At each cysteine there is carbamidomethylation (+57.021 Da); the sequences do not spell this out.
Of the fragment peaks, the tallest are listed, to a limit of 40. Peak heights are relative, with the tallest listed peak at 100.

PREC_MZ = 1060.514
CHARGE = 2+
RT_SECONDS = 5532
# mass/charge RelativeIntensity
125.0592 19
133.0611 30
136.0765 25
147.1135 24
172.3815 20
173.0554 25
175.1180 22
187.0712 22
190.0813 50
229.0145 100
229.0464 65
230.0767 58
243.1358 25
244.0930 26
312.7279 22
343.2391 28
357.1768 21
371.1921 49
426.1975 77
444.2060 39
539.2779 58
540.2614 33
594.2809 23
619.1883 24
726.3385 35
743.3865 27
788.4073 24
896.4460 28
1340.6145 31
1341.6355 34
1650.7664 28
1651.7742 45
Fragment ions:
- imm Y, 136.0765
- y1, 147.1135
- b2, 243.1358
- internal EQV, 357.1768
- b3, 371.1921
- y4, 540.2614
- y7, 896.4460
- y11, 1340.6145
- y13, 1650.7664
- y13 iso1, 1651.7742
Proposed peptide: LEQVYFSELDENLEYTK [0.90]
Elemental formula: C96H142N20O34
Explained intensity: 27%
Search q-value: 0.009
Source protein: Sacsin (SACS, Q9NZJ4)
Position in protein: 572-588
Precursor neutral mass: 2119.013 Da
Order not shown by the fragments: L1-E2, Y5-F6, S7-D10, E11-L13, E14-T16

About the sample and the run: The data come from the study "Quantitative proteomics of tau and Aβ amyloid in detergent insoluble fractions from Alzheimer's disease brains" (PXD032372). Sample organism: Homo sapiens. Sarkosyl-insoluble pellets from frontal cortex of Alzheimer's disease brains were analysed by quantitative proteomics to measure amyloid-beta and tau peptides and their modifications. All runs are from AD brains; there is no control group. Conditions of this sample: material: frontal cortex; clinical group: Alzheimer's disease. Proteolysis: trypsin. Acquired on Orbitrap Eclipse with HCD.